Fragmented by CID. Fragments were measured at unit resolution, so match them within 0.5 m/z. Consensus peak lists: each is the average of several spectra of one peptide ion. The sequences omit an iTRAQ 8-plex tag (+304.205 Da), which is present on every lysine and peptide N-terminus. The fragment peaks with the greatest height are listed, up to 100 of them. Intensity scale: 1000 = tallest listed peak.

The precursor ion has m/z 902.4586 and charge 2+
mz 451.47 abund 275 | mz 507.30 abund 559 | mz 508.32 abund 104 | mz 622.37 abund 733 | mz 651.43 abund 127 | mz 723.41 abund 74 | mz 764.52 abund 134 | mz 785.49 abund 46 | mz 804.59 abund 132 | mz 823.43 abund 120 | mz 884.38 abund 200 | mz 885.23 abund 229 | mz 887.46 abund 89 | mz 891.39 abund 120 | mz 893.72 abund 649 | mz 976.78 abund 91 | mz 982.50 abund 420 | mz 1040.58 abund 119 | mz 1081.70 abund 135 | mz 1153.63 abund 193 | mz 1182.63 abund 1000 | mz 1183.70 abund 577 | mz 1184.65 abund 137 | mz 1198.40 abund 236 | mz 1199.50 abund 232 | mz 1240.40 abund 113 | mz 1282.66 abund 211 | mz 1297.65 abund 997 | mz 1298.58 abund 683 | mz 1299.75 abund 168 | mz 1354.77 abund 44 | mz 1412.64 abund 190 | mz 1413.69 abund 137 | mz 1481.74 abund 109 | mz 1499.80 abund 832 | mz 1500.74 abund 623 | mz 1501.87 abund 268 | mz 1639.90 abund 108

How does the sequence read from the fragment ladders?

In neutral form, the 2+ precursor at m/z 902.4586 has a mass of 1802.903 Da.

Reading from the C-terminal end, the y series starts at water plus a proton (19.018):
y? 451.47: +432.45 = possibly K(+304.21)
y? 651.43: +199.96 = tentatively A + E, or C + P, or L/I + S, or T + V, order unknown
y? 764.52: +113.09 = L/I
y? 982.50: +217.98 = tentatively A + F, or A + M(+15.99), or C + D, or M + S, order unknown
y? 1081.70: +99.20 = V
y? 1182.63: +100.93 = T
y? 1297.65: +115.02 = D
y? 1412.64: +114.99 = D
From the final y ion to the whole peptide (MH+): 391.27 = S with the terminal +304.21

Beginning at a proton (1.007), read the b ions from the N-terminus:
b2 507.30: +506.29 = tentatively A + M, or C + V, or D + S, or T + T, after taking off the terminal +304.21, order unknown
b3 622.37: +115.07 = D
b4 723.41: +101.04 = T
b? 1040.58: +317.17 = tentatively M + W, order unknown
b? 1153.63: +113.05 = L/I
b? 1282.66: +129.03 = E

Across the two ladders, b 1282.66 to the complement of y 451.47: 70.79 = A

Sequence with mass gaps: SDDTV{217.98}LEA{432.45}. L stands for leucine or isoleucine, which have the same mass.

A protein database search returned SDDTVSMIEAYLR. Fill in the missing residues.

217.98: SM, 218.073 by calculation
432.45: YLR, 432.249 by calculation
Calculated mass 1802.903 Da; observed 1802.903 Da.

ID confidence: near certain
What each peak is:
  1182.63 y10
  1297.65 y11
  622.37 b3
  1298.58 y11 isotope
  893.72 prec-18^2
  1183.70 y10 isotope
  507.30 b2
  982.50 y8
  451.47 y3
  1282.66 b9
  1153.63 b8
  1412.64 y12
  1413.69 y12 isotope
  1081.70 y9
  764.52 y6
  804.59 b5-18
  651.43 y5
  891.39 b6-18
  1040.58 b7
  508.32 b2 isotope
  723.41 b4